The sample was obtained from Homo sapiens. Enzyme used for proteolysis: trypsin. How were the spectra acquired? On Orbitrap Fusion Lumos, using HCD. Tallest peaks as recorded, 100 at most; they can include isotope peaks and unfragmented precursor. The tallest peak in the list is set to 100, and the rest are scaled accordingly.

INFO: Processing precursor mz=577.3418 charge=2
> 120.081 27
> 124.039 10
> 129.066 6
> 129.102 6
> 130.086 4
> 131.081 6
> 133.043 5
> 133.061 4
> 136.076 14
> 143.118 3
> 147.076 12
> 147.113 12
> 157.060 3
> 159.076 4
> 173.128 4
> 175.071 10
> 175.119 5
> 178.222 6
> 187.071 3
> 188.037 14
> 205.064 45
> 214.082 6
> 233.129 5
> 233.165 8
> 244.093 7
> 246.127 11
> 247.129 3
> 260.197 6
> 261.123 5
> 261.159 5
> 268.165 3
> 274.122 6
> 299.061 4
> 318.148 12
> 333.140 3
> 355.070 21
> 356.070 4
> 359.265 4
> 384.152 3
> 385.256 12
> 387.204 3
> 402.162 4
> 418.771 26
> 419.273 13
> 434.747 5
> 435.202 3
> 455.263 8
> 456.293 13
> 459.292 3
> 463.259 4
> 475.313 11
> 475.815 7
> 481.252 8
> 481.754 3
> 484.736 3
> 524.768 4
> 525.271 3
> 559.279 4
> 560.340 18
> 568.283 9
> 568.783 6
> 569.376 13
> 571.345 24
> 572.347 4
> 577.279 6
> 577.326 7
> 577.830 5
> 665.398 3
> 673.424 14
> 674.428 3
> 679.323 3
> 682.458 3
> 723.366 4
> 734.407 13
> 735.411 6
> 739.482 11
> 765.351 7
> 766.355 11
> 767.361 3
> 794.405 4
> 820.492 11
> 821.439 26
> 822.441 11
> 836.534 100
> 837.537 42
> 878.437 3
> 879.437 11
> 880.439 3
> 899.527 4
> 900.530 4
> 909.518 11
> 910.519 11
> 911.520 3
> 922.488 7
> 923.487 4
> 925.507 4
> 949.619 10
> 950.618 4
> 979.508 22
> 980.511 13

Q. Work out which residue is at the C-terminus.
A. It is arginine (R).

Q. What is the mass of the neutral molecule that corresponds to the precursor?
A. Taking the proton mass 1.00728 off the m/z and then multiplying by 2 gives 1152.669 Da.

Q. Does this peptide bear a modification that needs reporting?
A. Yes. What should be reported: oxidation on M2.

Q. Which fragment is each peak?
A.
  175.12 y1
  205.06 b2
  268.17 int(LPG)
  318.15 b3
  385.26 y3
  418.77 y8(2+)
  419.27 y8(2+) iso1
  456.29 y4
  475.31 y9(2+)
  475.82 y9(2+) iso1
  569.38 y5
  682.46 y6
  739.48 y7
  836.53 y8
  837.54 y8 iso1
  949.62 y9
  950.62 y9 iso1

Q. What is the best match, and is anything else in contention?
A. GM[+15.9949]LPGLLAPLR
Assignment confidence: secure, 99%

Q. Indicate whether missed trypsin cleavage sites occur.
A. No missed cleavages.

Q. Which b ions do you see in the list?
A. b2 and b3.

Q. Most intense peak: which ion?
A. m/z 836.534 = y8; the last 8 residues (PGLLAPLR), charge 1+.